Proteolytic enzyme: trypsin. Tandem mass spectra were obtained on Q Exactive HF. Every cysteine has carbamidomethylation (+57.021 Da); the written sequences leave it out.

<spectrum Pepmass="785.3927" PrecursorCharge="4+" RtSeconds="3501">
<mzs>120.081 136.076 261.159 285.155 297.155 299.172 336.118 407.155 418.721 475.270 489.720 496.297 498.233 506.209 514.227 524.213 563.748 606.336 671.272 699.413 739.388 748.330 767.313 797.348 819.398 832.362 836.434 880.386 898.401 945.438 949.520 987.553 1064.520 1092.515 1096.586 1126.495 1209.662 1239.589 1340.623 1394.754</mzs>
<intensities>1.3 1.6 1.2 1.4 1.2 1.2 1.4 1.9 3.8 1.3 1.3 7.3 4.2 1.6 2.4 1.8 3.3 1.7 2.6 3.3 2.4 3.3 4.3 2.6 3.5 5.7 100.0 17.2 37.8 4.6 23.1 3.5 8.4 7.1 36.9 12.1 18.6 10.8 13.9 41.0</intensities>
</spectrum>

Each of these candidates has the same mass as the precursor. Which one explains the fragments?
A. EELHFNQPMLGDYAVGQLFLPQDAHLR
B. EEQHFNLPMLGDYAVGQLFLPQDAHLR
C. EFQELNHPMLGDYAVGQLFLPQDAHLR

Best fit: B
Ion types: b and y; matched: 14 for A, 16 for B and 14 for C.

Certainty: 99%
Marked peaks: y7 = 836.434; y12 = 1394.754; b7 = 898.401; y9 = 1096.586; y8 = 949.520; y10 = 1209.662; b7-H2O = 880.386; b9 = 1126.495; b10 = 1239.589; y4 = 496.297; b6-H2O = 767.313; b8^2 = 498.233; y7^2 = 418.721; y7-NH3 = 819.398; b9^2 = 563.748; b5 = 671.272; int PMLGD = 514.227; y6 = 739.388; int GDYA = 407.155; b4 = 524.213; immonium Y = 136.076; int VGQ = 285.155; int GDY = 336.118; immonium F = 120.081; y8^2 = 475.270; b8-NH3^2 = 489.720; int LF = 261.159; int GQL = 299.172